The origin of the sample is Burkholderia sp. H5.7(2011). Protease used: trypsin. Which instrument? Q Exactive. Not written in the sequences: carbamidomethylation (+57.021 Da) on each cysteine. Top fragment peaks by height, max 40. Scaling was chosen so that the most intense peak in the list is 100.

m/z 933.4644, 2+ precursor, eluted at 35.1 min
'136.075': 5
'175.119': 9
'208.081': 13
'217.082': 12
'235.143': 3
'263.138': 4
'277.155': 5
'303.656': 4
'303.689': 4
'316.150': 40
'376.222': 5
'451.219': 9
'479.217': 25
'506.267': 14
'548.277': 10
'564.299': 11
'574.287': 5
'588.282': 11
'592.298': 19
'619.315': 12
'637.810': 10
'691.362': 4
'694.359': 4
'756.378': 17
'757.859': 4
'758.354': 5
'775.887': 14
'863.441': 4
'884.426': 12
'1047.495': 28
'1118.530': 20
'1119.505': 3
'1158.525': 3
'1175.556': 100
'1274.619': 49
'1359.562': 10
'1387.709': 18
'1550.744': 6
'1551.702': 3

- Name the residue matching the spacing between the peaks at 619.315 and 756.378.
  The two peaks differ by 137.063; this matches histidine (H), residue mass 137.059.

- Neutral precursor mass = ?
  The neutral mass is 1864.914 Da, from (m/z − 1.00728) × 2.

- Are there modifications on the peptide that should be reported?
  The answer is no.

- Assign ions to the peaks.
  175.119	y(1)
548.277	y(5)
619.315	y(6)
756.378	y(7)
884.426	y(8)
1047.495	y(9)
1274.619	y(12)
637.810	y(12) 2+
1387.709	y(13)
694.359	y(13) 2+
775.887	y(14) 2+
217.082	b(2)
316.150	b(3)
479.217	b(4)
592.298	b(5)
574.287	b(5)-H2O
451.219	a(4)
564.299	a(5)
235.143	int VY-CO
263.138	int VY
277.155	int YL
376.222	int VYL
136.075	imm(Y)

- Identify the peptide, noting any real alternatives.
  TDVYLIGGYQHASGTQR (very strong, 99%)